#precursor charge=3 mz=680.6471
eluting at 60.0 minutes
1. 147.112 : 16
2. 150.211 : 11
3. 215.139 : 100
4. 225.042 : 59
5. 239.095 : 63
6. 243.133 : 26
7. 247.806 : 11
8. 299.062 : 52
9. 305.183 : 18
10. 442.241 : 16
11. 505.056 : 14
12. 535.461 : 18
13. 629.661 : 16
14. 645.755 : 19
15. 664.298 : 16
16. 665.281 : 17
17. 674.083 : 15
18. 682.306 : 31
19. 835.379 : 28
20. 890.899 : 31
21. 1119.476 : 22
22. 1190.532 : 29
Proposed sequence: LEQAAEAHAMMEASQHTGK
Match probability: 0.90
Elemental formula: C83H134N26O30S2
Error: -0.3 ppm
Share of listed intensity explained: 48%
Backbone bonds with an ion: 8 of 18
Protein's organism: Bdellovibrio bacteriovorus
Order not fixed by the main ion series: L1-E2, A4-A7, M10-Q15, T17-G18
Annotated peaks: 215.14 is a2; 890.90 is y17-NH3^2+; 1190.53 is y11; 835.38 is y16^2+; 243.13 is b2; 1119.48 is y10; 305.18 is y3; 664.30 is y12^2+; 147.11 is y1; 442.24 is y4

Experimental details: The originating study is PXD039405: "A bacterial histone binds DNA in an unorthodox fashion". Sample conditions: organism: Bdellovibrio bacteriovorus; material: cells; extract: whole cell extract; method: Q Exactive, HCD, 120 min gradient. Proteins were subjected to digestion with trypsin. Frag. method: HCD.